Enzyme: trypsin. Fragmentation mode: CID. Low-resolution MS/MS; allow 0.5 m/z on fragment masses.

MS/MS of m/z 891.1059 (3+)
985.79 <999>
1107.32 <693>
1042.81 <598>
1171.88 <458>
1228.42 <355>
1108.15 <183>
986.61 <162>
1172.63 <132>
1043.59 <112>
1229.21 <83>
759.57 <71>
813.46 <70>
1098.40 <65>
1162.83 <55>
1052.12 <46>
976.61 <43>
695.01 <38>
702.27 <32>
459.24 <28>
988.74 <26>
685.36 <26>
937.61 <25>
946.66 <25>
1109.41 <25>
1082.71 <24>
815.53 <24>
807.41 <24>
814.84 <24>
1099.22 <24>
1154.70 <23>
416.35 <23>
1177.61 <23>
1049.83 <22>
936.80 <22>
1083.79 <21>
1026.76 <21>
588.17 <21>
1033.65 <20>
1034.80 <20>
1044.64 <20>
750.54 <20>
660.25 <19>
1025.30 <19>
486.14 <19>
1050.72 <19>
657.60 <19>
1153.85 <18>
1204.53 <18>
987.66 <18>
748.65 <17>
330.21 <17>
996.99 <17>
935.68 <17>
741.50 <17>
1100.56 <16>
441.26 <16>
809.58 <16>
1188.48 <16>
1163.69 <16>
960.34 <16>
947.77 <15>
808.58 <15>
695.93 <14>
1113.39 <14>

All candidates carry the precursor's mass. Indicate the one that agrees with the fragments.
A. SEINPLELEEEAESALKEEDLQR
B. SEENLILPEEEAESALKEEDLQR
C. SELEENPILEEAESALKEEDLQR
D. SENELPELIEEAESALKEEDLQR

Option C: SELEENPILEEAESALKEEDLQR. Matched ions (b and y): 11 for A, 13 for B, 17 for C and 12 for D.

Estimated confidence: secure, 99%
Peak identities: 416.35 = y3 | 459.24 = b4 | 588.17 = b5 | 685.36 = b6-NH3 | 695.01 = y12++ | 702.27 = b6 | 759.57 = y13++ | 976.61 = y17-H2O++ | 985.79 = y17++ | 1033.65 = y18-H2O++ | 1042.81 = y18++ | 1107.32 = y19++ | 1154.70 = b10 | 1171.88 = y20++ | 1228.42 = y21++